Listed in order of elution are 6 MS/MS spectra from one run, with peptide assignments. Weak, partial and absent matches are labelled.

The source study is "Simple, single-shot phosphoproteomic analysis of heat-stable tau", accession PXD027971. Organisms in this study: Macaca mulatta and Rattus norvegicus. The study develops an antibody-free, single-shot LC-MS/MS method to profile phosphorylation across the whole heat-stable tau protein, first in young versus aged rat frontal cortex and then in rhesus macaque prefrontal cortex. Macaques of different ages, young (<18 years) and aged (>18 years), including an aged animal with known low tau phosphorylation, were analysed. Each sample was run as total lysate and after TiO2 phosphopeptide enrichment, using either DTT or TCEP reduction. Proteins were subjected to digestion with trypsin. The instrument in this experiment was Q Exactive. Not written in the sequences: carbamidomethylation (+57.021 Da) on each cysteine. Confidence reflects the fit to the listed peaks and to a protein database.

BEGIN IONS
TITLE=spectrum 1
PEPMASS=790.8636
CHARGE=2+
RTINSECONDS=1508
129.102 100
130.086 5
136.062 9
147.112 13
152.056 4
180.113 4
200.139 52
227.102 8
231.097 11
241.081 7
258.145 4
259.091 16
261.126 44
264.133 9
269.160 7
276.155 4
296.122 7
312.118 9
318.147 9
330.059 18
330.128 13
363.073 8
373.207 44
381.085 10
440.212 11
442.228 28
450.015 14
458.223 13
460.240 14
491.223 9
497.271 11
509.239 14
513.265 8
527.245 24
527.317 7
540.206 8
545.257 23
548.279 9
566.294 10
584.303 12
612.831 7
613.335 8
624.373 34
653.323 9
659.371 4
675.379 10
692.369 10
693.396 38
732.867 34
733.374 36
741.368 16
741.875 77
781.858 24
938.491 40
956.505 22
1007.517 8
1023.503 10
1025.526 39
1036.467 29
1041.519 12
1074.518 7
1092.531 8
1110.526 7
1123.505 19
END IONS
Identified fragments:
129.102	y1-H2O
130.086	y1-NH3
147.112	y1
200.139	internal AK
227.102	internal PE
231.097	a2
241.081	b2-H2O
258.145	y2-H2O
259.091	b2
276.155	y2
312.118	b3-H2O
330.128	b3
373.207	y3
440.212	b4-H2O
442.228	y4-H3PO4
458.223	b4
497.271	internal PAEAK
513.265	y10-H3PO4++
527.245	b5-H2O
540.206	y4
545.257	b5
612.831	y12-H3PO4++
613.335	y12-H3PO4++ isotope
741.875	precursor-H3PO4++
781.858	precursor-H2O++
938.491	y9-H3PO4
1023.503	b10-H2O
1025.526	y10-H3PO4
1036.467	y9
1041.519	b10
1123.505	y10
Assignment: EEAKSPAEAKS(ph)PEK
Assignment confidence: very strong, 98%
Mods: phosphorylation on S11 | Intensity explained: 59% | Cleavages seen: 8 of 13 | Precursor neutral mass: 1579.713 Da | Residues the ladder does not order: P6-K10

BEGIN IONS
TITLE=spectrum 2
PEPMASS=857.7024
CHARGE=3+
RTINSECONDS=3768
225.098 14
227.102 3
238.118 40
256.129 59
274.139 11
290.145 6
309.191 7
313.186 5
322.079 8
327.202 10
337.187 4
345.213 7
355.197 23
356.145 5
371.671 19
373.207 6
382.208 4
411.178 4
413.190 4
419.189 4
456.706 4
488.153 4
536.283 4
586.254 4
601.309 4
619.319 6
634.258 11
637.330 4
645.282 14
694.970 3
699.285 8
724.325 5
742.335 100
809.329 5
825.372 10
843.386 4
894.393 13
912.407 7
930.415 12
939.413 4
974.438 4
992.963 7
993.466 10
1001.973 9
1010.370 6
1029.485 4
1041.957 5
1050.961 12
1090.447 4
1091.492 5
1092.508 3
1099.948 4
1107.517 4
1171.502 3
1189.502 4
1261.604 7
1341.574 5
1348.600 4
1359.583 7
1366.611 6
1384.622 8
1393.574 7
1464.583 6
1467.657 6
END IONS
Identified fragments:
227.102	internal PE
256.129	b3-H2O
274.139	b3
290.145	y2
313.186	internal PSK
322.079	internal PGS(ph)
345.213	a4
355.197	b4-H2O
356.145	internal PEE
371.671	y6++
373.207	b4
413.190	y7-H2O++
419.189	y3
456.706	y8-H2O++
634.258	b12-NH3++
645.282	y5
724.325	y6-H2O
742.335	y6
825.372	y7-H2O
843.386	y7
912.407	y8-H2O
930.415	y8
939.413	y16++
1029.485	y9
1050.961	y19-H3PO4++
1099.948	y19++
1366.611	y12-H2O
1384.622	y12
1467.657	y13-H3PO4
Assignment: ATTVPGS(ph)PSKT(ph)PEEVSTPPEEDR
Assignment confidence: weak, 55%
Other candidates: ATTVPGS(ph)PSKTPEEVST(ph)PPEEDR, very weak, 25%; ATTVPGS(ph)PSKTPEEVS(ph)TPPEEDR, very weak, 10%
Precursor neutral mass: 2570.085 Da

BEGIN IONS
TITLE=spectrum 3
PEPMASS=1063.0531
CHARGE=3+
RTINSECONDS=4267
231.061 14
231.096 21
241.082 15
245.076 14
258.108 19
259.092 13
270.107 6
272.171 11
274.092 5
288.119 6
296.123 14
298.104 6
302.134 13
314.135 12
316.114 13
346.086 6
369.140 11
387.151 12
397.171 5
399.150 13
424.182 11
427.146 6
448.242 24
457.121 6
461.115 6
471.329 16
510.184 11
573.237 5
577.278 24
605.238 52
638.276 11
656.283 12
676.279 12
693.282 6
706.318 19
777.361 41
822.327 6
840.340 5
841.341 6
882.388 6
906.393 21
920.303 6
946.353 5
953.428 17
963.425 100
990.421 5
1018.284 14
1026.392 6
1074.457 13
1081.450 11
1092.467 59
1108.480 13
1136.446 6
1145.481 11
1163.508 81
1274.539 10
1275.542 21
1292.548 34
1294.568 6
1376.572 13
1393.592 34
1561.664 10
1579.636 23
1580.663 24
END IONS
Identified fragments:
231.096	internal ET
241.082	internal EE-H2O
258.108	internal EQ
259.092	internal EE
270.107	internal GET-H2O
288.119	internal GET
298.104	internal EEG-H2O
302.134	internal TEA
316.114	internal EEG
369.140	internal EQE-H2O
387.151	internal EQE
448.242	y4
577.278	y5
638.276	y12-NH3++
706.318	y6
777.361	y7
906.393	y8
963.425	y9
1018.284	b8-H2O
1074.457	y10-H2O
1092.467	y10
1145.481	y11-H2O
1163.508	y11
1274.539	y12-H2O
1275.542	y12-NH3
1292.548	y12
1376.572	y13-NH3
1393.592	y13
1561.664	y15-H2O
1579.636	y15
Assignment: EGS(ph)S(ph)EKEEGEQEEGETEAEGEAEETEAK
Assignment confidence: strong, 90%
Mods: phosphorylation on S3 and phosphorylation on S4 | Intensity explained: 66% | Cleavages seen: 11 of 27 | Protein's organism: Macaca mulatta | Precursor neutral mass: 3186.137 Da | Residues the ladder does not order: E1-E13, G14-E15, T25-K28

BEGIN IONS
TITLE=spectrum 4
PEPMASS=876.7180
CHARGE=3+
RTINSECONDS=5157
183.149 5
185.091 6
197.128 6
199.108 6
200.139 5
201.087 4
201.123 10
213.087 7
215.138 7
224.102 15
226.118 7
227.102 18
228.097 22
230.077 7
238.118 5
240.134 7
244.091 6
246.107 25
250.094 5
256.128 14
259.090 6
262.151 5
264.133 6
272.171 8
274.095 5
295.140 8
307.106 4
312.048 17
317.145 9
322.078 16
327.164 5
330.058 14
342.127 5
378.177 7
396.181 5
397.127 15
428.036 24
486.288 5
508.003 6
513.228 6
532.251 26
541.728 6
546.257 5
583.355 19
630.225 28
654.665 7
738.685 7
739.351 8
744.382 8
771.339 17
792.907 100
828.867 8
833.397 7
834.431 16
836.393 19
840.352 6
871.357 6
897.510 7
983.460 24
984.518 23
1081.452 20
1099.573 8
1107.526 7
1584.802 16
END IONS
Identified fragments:
226.118	internal GAP
228.097	b3-H2O
246.107	b3
272.171	y2
317.145	b4
322.078	internal PGS(ph)
583.355	y5
744.382	y15++
792.907	y16++
834.431	y17-H3PO4++
897.510	y9
1099.573	y11
1107.526	y22-H3PO4++
1584.802	y16
Assignment: TSGAPGS(ph)PQT(ph)PPGPHDSGGSLPLTPR
Assignment confidence: strong, 90%
Mods: phosphorylation on S7 and phosphorylation on T10 | Intensity explained: 35% | Cleavages seen: 8 of 25 | Precursor neutral mass: 2627.132 Da | Residues the ladder does not order: T1-G3, P5-T10, P12-H15, D16-S17, G18-L21, P22-T24, P25-R26

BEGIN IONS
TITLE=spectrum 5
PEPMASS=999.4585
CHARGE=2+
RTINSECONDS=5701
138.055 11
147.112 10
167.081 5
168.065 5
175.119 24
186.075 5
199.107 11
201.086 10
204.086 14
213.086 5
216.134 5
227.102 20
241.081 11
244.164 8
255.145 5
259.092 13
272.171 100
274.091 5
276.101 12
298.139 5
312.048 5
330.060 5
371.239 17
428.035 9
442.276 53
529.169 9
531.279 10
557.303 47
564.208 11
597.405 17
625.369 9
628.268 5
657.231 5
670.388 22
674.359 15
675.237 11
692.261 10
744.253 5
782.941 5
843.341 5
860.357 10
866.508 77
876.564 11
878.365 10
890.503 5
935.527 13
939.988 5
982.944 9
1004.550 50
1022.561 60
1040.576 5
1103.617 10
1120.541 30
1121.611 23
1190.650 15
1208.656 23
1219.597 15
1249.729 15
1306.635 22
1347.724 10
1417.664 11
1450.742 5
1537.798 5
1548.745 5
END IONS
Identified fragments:
175.119	y1
255.145	y2-NH3
272.171	y2
276.101	b3
371.239	y3
442.276	y4
557.303	y5
564.208	b6
628.268	b7-CH4SO
670.388	y6
675.237	b7-NH3
692.261	b7
860.357	b9-H2O
866.508	y8
878.365	b9
935.527	y9-H3PO4
1022.561	y10-H3PO4
1120.541	y10
1208.656	y12-H3PO4
1219.597	y11
1306.635	y12
1417.664	y13-NH3
1537.798	y15-H3PO4
1548.745	y14
Assignment: AGM(ox)SSNQSVSS(ph)PVLDAVPR
Assignment confidence: very strong, 99%
Mods: oxidation on M3 and phosphorylation on S11 | Intensity explained: 59% | Cleavages seen: 13 of 18 | Precursor neutral mass: 1996.902 Da | Residues the ladder does not order: A1-M3, S10-S11, P12-V13

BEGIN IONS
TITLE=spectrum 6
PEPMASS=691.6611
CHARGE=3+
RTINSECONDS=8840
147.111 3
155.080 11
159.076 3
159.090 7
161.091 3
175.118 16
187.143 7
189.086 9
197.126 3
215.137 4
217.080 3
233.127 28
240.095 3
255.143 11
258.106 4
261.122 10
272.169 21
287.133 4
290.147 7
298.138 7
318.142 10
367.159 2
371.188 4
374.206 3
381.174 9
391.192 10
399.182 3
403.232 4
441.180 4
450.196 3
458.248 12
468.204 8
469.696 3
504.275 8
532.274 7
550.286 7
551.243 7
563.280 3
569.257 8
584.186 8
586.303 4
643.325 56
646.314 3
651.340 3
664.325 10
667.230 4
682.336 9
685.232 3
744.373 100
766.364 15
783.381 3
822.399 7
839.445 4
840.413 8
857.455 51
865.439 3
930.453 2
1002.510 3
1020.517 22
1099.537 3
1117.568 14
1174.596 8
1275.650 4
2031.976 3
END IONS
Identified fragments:
155.080	internal GP
159.076	internal TG
159.090	immonium W
161.091	a2
175.118	y1
187.143	internal TI-CO
189.086	b2
197.126	internal TI-H2O
215.137	internal TI
217.080	internal DT
233.127	internal PY-CO
255.143	y2-NH3
258.106	b3-H3PO4
261.122	internal PY
272.169	y2
287.133	internal TGQ
318.142	internal GPY
371.188	b4-H3PO4
374.206	internal PYL
458.248	y3
532.274	internal PYLTG
550.286	y9-H2O++
584.186	b5
586.303	y4
643.325	y5
667.230	b6-H2O
685.232	b6
744.373	y6
839.445	y7-H2O
857.455	y7
1002.510	y8-H2O
1020.517	y8
1117.568	y9
1174.596	y10
1275.650	y11
Assignment: TSS(ph)LDTITGPYLTGQWPR
Assignment confidence: strong, 90%
Mods: phosphorylation on S3 | Intensity explained: 75% | Cleavages seen: 14 of 17 | Precursor neutral mass: 2071.961 Da | Residues the ladder does not order: T1-S2, S3-D5